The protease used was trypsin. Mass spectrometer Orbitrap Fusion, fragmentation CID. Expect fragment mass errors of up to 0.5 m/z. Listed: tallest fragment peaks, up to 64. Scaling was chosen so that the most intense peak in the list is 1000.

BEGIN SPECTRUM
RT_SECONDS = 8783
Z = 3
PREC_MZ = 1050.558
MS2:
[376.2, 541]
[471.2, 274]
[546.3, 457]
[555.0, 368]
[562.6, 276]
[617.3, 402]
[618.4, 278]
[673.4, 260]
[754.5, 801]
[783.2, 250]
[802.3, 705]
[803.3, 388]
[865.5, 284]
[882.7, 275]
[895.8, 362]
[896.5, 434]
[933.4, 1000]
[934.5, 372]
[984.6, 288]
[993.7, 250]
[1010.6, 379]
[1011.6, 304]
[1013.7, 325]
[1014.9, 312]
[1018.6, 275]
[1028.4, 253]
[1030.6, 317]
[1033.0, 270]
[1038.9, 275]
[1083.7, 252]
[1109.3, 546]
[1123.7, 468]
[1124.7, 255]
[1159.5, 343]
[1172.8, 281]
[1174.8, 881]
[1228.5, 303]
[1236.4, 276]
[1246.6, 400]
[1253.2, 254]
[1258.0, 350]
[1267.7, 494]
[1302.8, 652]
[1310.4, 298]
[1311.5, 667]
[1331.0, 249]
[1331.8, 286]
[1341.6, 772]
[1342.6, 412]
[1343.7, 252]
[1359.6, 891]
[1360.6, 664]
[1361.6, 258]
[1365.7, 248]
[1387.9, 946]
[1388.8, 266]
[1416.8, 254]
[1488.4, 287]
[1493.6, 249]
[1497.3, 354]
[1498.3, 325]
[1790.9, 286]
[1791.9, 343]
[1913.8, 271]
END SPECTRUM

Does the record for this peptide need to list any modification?
Yes, it has a TMT 6/10/11-plex tag on the N-terminus and a TMT 6/10/11-plex tag on K25.

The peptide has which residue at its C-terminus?
Lysine, i.e. K.

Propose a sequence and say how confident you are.
[TMT6plex]-AVASEDMPESLPEAEQLLQQHAGIK[TMT6plex]
Assignment confidence: near certain, 99%

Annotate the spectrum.
376.2 (y1), 471.2 (b3), 546.3 (y3), 562.6 (y8^2), 617.3 (y4), 754.5 (y5), 783.2 (y12^2), 802.3 (b6), 803.3 (b6 iso1), 865.5 (y6-NH3), 896.5 (y14^2), 933.4 (b7), 934.5 (b7 iso1), 1010.6 (y7), 1011.6 (y7 iso1), 1013.7 (b17^2), 1109.3 (y18^2), 1123.7 (y8), 1124.7 (y8 iso1), 1159.5 (b9), 1174.8 (y19^2), 1228.5 (b10-H2O), 1246.6 (b10), 1258.0 (b21-H2O^2), 1302.8 (b22^2), 1331.0 (b23^2 or y22-H2O^2), 1341.6 (b11-H2O), 1342.6 (b11-H2O iso1), 1359.6 (b11), 1360.6 (b11 iso1), 1387.9 (b24^2), 1790.9 (y14), 1791.9 (y14 iso1), 1913.8 (b16)

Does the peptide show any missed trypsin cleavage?
No missed sites.

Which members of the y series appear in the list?
y1, y3, y4, y5, y7, y8, y12, y14, y18 and y19.

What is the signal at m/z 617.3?
m/z 617.3 is labelled y4, which refers to the last 4 residues (AGIK), charge 1+.